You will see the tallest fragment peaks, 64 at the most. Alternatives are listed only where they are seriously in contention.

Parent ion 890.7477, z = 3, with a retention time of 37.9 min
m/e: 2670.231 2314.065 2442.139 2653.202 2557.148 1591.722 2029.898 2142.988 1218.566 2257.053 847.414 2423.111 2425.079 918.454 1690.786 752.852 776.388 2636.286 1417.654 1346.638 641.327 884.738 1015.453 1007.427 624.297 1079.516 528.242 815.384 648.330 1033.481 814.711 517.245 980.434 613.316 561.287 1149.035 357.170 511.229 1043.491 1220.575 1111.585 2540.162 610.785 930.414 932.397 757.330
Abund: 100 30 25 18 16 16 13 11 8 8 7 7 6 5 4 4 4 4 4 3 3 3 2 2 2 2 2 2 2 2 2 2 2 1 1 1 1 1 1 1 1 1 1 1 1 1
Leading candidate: unknown
Neutral mass: 2669.221 Da

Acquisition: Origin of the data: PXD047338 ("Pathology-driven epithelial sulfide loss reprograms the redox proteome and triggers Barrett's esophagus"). The sample was taken from Homo sapiens. Biopsies lysed in HEN buffer with NBF-Cl; persulfidated proteins enriched (dimedone-based switch) or total proteome after methanol/chloroform precipitation; trypsin digestion, HLB desalting; nanoLC C18 gradient, timsTOF Pro 2 PASEF DDA; PEAKS Online. Sample details: material: esophageal biopsy. Protein cleavage by trypsin. Run on timsTOF Pro 2.